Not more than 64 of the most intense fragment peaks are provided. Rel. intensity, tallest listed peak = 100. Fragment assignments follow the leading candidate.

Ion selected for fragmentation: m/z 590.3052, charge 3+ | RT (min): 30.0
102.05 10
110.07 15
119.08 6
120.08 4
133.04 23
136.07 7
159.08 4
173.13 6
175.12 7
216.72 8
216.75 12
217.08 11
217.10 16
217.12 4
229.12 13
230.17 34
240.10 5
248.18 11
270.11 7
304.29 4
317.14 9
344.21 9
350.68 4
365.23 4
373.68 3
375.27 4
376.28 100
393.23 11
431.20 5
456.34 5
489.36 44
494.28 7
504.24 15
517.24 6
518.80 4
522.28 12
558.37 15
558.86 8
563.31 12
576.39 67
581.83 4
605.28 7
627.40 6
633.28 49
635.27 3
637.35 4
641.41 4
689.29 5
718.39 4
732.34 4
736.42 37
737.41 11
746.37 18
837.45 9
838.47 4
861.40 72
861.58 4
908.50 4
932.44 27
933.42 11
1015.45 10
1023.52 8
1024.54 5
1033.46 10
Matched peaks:
376.28  y_1+
489.36  y_2+
576.39  y_3+
736.42  y_4+
908.50  y_6+
1023.52  y_7+
344.21  b_1+
504.24  b_2+
633.28  b_3+
746.37  b_4+
861.40  b_5+
932.44  b_6+
229.12  internal LD
102.05  Imm-E
133.04  Imm-C(cam)
230.17  tag ion
Candidate: [TMT6plex]-NC[Carbamidomethyl]ELDATC[Carbamidomethyl]SIK[TMT6plex] [99%]
Mods: a TMT 6/10/11-plex tag on the N-terminus, carbamidomethylation on C2, carbamidomethylation on C8 and a TMT 6/10/11-plex tag on K11 | Chemical formula: C67[13C]8H127N17[15N]2O25S2 | Calculated mass: 1767.8901 Da | Error: +2.1 ppm | Backbone bonds with an ion: 10 of 10 | Protein match: Coagulation factor IX (F9, P16296) | Residues: 120-130 | Observed mass: 1767.894 Da | Residues the ladder does not order: none

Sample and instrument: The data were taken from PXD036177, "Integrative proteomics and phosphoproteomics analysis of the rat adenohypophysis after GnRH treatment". The sample under study is from Rattus norvegicus. Experimental condition: material: adenohypophysis; multiplexed conditions: negative control and GnRH (gonadorelin) treated. The digesting enzyme was trypsin. Acquisition: HCD on Q Exactive HF.